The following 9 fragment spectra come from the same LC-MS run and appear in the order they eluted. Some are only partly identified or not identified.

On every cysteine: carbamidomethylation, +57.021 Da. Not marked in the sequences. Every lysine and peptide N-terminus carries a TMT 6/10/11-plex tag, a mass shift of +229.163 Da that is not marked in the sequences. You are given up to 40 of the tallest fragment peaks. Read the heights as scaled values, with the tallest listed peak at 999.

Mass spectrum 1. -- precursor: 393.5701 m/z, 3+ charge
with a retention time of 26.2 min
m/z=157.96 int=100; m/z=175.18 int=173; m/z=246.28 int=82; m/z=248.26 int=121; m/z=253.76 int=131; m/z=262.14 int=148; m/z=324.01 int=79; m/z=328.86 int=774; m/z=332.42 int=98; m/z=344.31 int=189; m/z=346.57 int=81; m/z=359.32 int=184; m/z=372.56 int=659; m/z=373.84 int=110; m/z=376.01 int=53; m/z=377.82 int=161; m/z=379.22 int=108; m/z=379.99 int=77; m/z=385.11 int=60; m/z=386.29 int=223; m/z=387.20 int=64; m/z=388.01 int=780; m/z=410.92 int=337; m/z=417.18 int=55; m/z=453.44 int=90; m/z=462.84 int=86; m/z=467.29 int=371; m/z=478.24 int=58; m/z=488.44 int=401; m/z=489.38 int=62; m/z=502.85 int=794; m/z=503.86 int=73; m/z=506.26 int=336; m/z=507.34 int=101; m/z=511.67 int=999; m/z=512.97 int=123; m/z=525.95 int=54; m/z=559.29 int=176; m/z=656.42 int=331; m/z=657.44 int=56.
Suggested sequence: RHPAELAR
Match confidence: 99%
Backbone bonds with an ion: 7 of 7
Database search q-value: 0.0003
Ions assigned:
ion	m/z
y1	175.18
y2	246.28
b2^2	262.14
y6^2	328.86
b4^2	346.57
y3	359.32
b1	386.29
b1+i	387.20
b5^2	410.92
b6^2	467.29
y4	488.44
y4+i	489.38
b7^2	502.85
y5	559.29
y6	656.42
y6+i	657.44

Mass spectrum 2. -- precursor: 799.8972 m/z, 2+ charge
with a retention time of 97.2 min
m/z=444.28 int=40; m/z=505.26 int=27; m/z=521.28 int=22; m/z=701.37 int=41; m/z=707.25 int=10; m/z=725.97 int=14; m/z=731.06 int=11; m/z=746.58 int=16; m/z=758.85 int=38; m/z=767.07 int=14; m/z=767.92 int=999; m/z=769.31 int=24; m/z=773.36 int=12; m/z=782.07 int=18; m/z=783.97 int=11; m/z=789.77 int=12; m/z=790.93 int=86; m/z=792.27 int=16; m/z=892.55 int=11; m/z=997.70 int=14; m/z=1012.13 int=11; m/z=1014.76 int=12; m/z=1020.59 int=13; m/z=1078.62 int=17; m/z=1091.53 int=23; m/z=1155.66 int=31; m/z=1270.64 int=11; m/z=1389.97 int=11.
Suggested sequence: VDAMM[+15.9949]VGEFAQR
Match confidence: 45%
Alternative assignments: VDAM[+15.9949]MVGEFAQR, 40%
Ions assigned, assuming the first:
ion	m/z
b2	444.28
y4	521.28
parent-H2O^2	790.93
b6	892.55
b8	1078.62
y10	1155.66

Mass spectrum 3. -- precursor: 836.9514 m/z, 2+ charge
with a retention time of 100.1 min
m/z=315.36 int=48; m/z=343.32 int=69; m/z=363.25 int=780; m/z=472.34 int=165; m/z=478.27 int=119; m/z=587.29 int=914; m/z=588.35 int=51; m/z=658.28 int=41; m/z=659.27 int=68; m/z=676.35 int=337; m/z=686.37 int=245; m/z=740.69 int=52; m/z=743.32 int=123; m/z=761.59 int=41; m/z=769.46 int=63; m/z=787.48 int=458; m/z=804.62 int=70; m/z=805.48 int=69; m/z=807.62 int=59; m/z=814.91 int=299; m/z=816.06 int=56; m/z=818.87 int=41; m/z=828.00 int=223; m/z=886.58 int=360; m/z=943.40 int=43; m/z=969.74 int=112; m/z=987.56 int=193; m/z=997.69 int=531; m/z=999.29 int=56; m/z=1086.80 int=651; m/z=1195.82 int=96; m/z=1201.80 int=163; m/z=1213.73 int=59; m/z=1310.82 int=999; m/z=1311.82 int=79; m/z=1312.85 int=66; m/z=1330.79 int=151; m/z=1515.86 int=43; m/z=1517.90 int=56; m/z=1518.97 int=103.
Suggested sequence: IEDVTPIPTDSTR
Match confidence: 99%
Backbone bonds with an ion: 8 of 12
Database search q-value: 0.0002
Ions assigned:
ion	m/z
a1	315.36
b1	343.32
y3	363.25
b2	472.34
y4	478.27
b3	587.29
b3+i	588.35
y6-NH3	659.27
y6	676.35
b4	686.37
b5-H2O	769.46
b5	787.48
parent-H2O^2	828.00
y8	886.58
a7 or y9-H2O	969.74
y9	987.56
b7	997.69
y10	1086.80
b9	1195.82
y11	1201.80
b10	1310.82
b10+i	1311.82
y12	1330.79

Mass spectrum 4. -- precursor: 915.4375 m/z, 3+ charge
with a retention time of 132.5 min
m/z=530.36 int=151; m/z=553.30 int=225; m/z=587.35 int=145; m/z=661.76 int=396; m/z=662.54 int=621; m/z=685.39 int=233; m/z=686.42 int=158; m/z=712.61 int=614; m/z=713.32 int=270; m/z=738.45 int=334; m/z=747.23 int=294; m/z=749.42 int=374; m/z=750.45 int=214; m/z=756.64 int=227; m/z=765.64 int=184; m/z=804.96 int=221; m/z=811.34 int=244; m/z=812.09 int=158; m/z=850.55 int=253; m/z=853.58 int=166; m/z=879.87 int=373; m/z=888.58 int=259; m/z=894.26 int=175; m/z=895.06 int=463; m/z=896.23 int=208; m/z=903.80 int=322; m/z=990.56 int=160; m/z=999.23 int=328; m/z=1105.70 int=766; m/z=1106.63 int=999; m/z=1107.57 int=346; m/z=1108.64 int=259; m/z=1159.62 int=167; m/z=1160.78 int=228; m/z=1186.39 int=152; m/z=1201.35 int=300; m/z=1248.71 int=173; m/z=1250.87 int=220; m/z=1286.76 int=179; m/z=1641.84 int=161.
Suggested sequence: WAVVACDQYTSEPEYWNAVAR
Match confidence: 90%
Backbone bonds with an ion: 7 of 20
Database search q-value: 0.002
Ions assigned:
ion	m/z
y5	530.36
y11^2	661.76
b4	685.39
b11-H2O^2	747.23
b5	756.64
y7	879.87
a6	888.58
y8-H2O	990.56
y9	1105.70
b8	1159.62

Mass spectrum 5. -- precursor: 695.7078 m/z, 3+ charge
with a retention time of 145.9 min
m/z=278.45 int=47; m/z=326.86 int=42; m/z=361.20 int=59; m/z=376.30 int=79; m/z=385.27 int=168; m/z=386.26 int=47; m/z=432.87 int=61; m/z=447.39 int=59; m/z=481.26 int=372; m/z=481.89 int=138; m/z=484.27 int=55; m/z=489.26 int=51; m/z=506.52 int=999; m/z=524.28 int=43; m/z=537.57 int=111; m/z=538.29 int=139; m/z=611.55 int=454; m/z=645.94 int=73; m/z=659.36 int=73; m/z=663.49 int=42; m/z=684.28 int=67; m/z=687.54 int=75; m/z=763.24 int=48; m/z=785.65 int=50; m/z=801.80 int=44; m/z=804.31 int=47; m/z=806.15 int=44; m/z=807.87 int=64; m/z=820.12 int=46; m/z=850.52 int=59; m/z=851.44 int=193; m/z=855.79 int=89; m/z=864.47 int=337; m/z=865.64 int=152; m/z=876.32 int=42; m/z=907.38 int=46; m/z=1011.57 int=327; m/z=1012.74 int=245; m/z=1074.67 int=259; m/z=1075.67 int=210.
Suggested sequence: MPPPPDPLPEDWVPLR
Match confidence: 90%
Backbone bonds with an ion: 6 of 15
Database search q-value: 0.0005
Ions assigned:
ion	m/z
b1	361.20
y3	385.27
y3+i	386.26
b7^2	481.26
y4	484.27
y8^2	506.52
b8^2 or b3-NH3	538.29
y10^2	611.55
b6	864.47
b6+i	865.64
y8	1011.57
y8+i	1012.74
b8	1074.67
b8+i	1075.67

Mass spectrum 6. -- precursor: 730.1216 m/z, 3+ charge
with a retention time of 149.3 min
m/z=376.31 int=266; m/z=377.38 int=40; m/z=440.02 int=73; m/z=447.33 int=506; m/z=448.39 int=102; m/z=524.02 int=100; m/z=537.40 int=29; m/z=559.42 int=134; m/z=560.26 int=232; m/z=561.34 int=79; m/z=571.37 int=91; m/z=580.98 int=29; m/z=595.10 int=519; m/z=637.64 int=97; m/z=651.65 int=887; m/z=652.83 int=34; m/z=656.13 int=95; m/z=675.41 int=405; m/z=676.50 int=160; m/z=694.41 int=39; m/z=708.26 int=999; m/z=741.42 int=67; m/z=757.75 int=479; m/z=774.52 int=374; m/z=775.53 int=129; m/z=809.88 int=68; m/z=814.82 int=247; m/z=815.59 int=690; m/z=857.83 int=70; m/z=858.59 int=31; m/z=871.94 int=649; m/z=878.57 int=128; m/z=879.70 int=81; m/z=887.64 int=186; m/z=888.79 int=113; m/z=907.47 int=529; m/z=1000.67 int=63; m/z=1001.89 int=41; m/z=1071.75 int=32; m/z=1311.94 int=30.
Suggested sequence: LLDVAHPAAALLVDIAK
Match confidence: 99%
Backbone bonds with an ion: 12 of 16
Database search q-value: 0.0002
Ions assigned:
ion	m/z
y1	376.31
y1+i	377.38
b6^2	440.02
y2	447.33
y2+i	448.39
b8^2	524.02
b9^2	559.42
y3	560.26
y3+i	561.34
b3	571.37
b10^2	595.10
b11^2	651.65
y11^2	656.13
y4	675.41
y4+i	676.50
b12^2	708.26
b5	741.42
b13^2	757.75
y5	774.52
y5+i	775.53
b14^2	814.82
b15^2	871.94
b6	878.57
b6+i	879.70
y6	887.64
y6+i	888.79
b16^2	907.47
y7	1000.67
y8	1071.75

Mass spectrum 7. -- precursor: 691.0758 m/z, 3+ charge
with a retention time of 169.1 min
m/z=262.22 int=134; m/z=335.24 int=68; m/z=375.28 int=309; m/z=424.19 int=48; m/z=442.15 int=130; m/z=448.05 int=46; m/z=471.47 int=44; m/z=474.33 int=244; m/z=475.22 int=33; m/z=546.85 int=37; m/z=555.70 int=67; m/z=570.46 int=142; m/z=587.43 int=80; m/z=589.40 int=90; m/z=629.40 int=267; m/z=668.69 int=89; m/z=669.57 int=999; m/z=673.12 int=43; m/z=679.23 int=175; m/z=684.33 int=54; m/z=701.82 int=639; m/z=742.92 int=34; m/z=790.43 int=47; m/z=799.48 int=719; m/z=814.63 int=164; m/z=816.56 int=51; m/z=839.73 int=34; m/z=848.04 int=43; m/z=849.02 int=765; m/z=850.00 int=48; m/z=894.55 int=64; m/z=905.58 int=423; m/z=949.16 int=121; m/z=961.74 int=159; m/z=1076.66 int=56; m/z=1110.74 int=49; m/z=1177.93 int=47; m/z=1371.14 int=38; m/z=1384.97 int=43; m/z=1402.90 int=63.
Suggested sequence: IQVVPGATDFINIVLSR
Match confidence: 99%
Backbone bonds with an ion: 12 of 16
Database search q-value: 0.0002
Ions assigned:
ion	m/z
y2	262.22
y3	375.28
b2	471.47
y4	474.33
y4+i	475.22
b9-H2O^2	546.85
b3	570.46
y5	587.43
y10^2	589.40
b10^2	629.40
b4	669.57
y13^2	701.82
b13-H2O^2	790.43
b13^2	799.48
y7	814.63
b14^2	849.02
b7	894.55
b15^2	905.58
b16^2	949.16
y8	961.74
y9	1076.66
b9	1110.74
y13	1402.90

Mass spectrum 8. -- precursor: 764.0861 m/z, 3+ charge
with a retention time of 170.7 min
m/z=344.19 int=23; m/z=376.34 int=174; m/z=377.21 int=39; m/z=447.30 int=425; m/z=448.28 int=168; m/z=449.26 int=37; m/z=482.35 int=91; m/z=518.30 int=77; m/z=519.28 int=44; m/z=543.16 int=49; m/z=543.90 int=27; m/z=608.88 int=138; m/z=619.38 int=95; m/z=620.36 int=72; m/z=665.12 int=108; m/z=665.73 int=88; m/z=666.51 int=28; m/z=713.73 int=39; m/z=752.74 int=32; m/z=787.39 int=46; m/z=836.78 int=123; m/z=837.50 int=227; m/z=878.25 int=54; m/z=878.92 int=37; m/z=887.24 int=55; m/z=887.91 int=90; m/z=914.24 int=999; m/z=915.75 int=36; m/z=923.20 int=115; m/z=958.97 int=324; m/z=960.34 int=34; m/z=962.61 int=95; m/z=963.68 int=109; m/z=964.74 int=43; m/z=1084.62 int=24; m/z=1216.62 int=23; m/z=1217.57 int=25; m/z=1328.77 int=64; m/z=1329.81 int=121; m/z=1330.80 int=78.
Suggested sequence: IFFCTADMLPFVTAAK
Match confidence: 90%
Backbone bonds with an ion: 7 of 15
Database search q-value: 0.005
Ions assigned:
ion	m/z
y1	376.34
y1+i	377.21
y2	447.30
y2+i	448.28
y3	518.30
y4	619.38
b9^2	665.12
b11^2	787.39
b12^2	836.78
b13^2	887.24
y7	962.61
b7	1084.62
b9	1328.77

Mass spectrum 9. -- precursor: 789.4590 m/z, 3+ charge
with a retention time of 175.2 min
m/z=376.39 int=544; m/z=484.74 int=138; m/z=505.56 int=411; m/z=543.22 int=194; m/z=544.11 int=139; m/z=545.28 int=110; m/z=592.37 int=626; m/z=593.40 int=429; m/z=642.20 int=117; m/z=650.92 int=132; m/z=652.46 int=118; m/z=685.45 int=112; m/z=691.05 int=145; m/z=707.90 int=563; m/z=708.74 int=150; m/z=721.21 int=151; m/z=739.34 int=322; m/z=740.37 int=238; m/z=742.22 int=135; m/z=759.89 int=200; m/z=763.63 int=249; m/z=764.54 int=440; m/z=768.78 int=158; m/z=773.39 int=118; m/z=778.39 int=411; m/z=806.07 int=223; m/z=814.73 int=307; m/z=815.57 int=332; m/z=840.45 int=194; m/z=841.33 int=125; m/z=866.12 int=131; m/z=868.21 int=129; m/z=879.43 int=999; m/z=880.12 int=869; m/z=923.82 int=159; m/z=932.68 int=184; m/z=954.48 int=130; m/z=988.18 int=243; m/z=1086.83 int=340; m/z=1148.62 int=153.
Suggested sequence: LLNDTSLVSQLLTFSEK
Match confidence: 90%
Backbone bonds with an ion: 10 of 16
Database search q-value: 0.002
Ions assigned:
ion	m/z
y1	376.39
y2	505.56
b8^2	543.22
y3	592.37
b10^2	650.92
b4	685.45
y10^2	691.05
b11^2	707.90
y4	739.34
b13^2	814.73
y5	840.45
y5+i	841.33

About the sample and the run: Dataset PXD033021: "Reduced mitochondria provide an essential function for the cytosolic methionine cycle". Sample from Paratrimastix pyriformis. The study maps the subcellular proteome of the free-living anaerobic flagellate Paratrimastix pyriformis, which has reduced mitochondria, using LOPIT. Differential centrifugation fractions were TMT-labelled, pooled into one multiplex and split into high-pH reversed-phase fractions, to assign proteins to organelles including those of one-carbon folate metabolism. Conditions of this sample: material: cells; tmt channels: differential centrifugation subcellular fractions (LOPIT). Digestion was done with trypsin. MS instrument: Orbitrap Fusion | fragmentation: CID. The fragment scans are low resolution (about ±0.5 m/z).